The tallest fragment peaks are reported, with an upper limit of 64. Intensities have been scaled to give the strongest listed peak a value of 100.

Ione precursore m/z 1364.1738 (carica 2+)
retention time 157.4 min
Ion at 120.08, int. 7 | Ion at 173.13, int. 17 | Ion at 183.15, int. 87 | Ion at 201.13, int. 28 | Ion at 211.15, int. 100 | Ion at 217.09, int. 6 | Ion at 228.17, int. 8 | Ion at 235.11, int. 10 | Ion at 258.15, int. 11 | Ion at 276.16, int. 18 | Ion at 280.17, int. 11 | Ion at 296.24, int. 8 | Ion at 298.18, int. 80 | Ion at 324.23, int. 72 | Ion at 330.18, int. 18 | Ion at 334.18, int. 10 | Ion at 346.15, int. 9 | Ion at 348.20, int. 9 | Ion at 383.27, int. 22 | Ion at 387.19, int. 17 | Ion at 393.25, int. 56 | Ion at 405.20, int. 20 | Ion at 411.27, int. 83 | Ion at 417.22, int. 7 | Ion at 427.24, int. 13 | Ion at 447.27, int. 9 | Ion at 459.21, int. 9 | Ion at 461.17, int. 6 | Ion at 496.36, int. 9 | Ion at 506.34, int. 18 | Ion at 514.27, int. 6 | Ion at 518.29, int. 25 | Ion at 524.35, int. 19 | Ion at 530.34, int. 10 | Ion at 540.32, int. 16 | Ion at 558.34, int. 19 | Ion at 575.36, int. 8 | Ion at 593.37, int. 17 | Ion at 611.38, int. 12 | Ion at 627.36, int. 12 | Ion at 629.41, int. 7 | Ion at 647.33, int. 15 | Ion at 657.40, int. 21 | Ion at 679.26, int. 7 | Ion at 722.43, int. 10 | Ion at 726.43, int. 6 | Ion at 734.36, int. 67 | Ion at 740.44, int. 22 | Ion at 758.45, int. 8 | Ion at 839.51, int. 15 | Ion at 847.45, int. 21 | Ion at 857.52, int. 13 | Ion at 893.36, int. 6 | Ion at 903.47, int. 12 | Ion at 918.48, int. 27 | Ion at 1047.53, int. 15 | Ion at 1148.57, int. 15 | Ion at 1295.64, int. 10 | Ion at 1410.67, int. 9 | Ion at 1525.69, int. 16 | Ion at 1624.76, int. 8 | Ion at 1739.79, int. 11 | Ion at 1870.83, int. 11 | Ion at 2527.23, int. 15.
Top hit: SLPILSFVMDVDDFTEAISELEEK
Estimated confidence: 0.99
Modifications: none
Elemental formula: C122H191N25O43S
Theoretical neutral mass: 2726.3248 Da
Bond coverage: 21 of 23
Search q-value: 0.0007
Measured neutral mass: 2726.333 Da
Fragment assignments:
276.16 → y2
405.20 → y3
518.29 → y4
647.33 → y5
734.36 → y6
847.45 → y7
918.48 → y8
1047.53 → y9
1148.57 → y10
1295.64 → y11
1410.67 → y12
1525.69 → y13
1624.76 → y14
1739.79 → y15
1870.83 → y16
2527.23 → y22
201.13 → b2
298.18 → b3
411.27 → b4
524.35 → b5
611.38 → b6
758.45 → b7
857.52 → b8
258.15 → y2-18
387.19 → y3-18
280.17 → b3-18
393.25 → b4-18
506.34 → b5-18
593.37 → b6-18
740.44 → b7-18
839.51 → b8-18
173.13 → a2
383.27 → a4
496.36 → a5
183.15 → int. LP-28
211.15 → int. LP
217.09 → int. SE
235.11 → int. SF
324.23 → int. LPI
330.18 → int. LSF-18
334.18 → int. SFV
346.15 → int. VMD
348.20 → int. LSF
447.27 → int. LSFV
459.21 → int. SELE
461.17 → int. MDVD
558.34 → int. PILSF
657.40 → int. PILSFV
120.08 → Imm-F

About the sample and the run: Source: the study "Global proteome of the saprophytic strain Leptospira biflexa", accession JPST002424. Recorded for this sample: organism: Leptospira biflexa; strain: serovar Patoc strain Patoc 1 (Paris); fraction: gel section 11. For digestion, trypsin was used. Spectra from Q Exactive.